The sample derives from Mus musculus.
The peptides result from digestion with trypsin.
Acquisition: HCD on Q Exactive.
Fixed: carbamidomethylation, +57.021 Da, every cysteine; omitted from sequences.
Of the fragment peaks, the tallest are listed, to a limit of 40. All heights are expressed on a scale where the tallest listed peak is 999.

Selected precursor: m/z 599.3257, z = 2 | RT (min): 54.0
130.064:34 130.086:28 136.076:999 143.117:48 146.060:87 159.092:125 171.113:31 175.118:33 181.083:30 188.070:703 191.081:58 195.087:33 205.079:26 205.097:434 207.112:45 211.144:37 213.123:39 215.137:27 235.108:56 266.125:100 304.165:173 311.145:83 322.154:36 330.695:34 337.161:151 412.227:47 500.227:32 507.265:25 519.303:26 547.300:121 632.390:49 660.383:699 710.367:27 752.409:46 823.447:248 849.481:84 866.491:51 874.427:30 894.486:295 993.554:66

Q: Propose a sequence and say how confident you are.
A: GHAAPILYAVW
Certainty: 0.99

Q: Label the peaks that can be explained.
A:
ion	m/z
Imm-Y	136.08
internal-AV-CO	143.12
Imm-W	159.09
internal-AV	171.11
b2	195.09
y1	205.10
internal-YA-CO	207.11
internal-PI	211.14
internal-YA	235.11
b3	266.13
y2	304.17
b7++	330.70
b4	337.16
b8++	412.23
a6	519.30
b6	547.30
a7	632.39
b7	660.38
b8	823.45
a9	866.49
b9	894.49
b10	993.55

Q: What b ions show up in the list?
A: b2, b3, b4, b6, b7, b8, b9 and b10.

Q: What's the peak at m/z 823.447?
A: The ion b8 accounts for m/z 823.447: the first 8 residues (GHAAPILY), charge 1+.

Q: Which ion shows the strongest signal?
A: At m/z 136.076: Imm-Y, corresponding to the immonium ion of tyrosine.